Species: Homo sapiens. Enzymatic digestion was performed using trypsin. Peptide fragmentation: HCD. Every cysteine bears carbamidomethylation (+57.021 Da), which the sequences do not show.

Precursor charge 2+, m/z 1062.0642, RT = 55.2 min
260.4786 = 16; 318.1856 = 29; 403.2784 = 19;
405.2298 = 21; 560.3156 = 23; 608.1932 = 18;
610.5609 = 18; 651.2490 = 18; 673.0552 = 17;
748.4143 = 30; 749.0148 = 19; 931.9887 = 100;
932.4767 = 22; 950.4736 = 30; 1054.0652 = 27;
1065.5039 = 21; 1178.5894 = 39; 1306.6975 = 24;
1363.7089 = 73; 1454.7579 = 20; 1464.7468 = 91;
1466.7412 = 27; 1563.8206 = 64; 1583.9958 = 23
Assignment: FLGLEVTGKLDSDTLEVMR
Est. probability: 99%
Other candidates: none found
Mods: none
Molecular formula: C93H155N23O31S
Calculated mass: 2122.0980 Da
Precursor error: +7.5 ppm
Matched intensity: 66%
Bond coverage: 10 of 18
Measured neutral mass: 2122.114 Da
Order not fixed by the main ion series: F1-L2, L4-E5, G8-K9, S12-D13, T14-E16, V17-R19
Assignments:
b3	318.1856
y3	405.2298
b5	560.3156
y6	748.4143
y17(2+)	931.9887
y8	950.4736
y9	1065.5039
y10	1178.5894
y12	1363.7089
y13	1464.7468
y14	1563.8206